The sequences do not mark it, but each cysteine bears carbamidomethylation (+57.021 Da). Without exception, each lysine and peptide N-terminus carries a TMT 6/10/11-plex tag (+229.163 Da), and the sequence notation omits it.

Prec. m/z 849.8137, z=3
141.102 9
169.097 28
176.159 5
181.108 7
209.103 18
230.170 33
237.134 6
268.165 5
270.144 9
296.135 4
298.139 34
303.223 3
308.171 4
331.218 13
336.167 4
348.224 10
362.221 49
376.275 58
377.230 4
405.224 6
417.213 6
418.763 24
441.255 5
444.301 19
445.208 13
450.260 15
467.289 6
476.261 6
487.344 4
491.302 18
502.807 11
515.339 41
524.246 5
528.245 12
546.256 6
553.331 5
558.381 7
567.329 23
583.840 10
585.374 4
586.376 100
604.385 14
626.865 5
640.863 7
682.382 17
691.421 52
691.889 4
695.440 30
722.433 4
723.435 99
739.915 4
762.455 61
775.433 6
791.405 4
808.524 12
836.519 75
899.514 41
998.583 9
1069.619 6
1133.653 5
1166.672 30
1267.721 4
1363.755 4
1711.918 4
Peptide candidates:
* TLAAHLPAEFTPAVHASLDK (99%)
Mods: only the fixed ones
Mass error: -2.7 ppm
Source protein: Hemoglobin subunit alpha (HBA1, P69905)
Protein positions: 109-128
Organism: Homo sapiens
Peaks accounted for: int. PA-CO (141.102), int. PA (169.097), int. AH-CO (181.108), int. AH (209.103), whole tag (230.170), int. VH (237.134), int. PAV (268.165), int. TPA (270.144), int. HAS (296.135), int. PAE (298.139), a1 (303.223), int. AVH (308.171), b1 (331.218), b5++ (362.221), y1 (376.275), int. PAVH (405.224), int. FTPA (417.213), b6++ (418.763), y6-H2O++ (441.255), b2 (444.301), int. PAEF (445.208), y6++ (450.260), b7++ (467.289), int. PAVHA (476.261), a3 (487.344), y2 (491.302), b8++ (502.807), b3 (515.339), int. PAEFT (546.256), a4 (558.381), b9++ (567.329), y9++ (583.840), b4 (586.376), y3 (604.385), b10++ (640.863), b11-H2O++ (682.382), y4 (691.421), a5 (695.440), b5 (723.435), b12++ (739.915), y5 (762.455), b13++ (775.433), a6 (808.524), b6 (836.519), y6 (899.514), y7 (998.583), y8 (1069.619), b9 (1133.653), y9 (1166.672), y10 (1267.721), b11-H2O (1363.755), y14 (1711.918)

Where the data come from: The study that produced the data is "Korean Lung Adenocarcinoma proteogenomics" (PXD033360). Organism of origin: Homo sapiens. Sample details: material: lung tissue; clinical group: never-smoker lung adenocarcinoma without EGFR or ALK alteration; extract: tryptic peptides, high-pH reversed-phase fraction, global proteome; fraction: 19. The digest was prepared with trypsin. Setup: Q Exactive, HCD.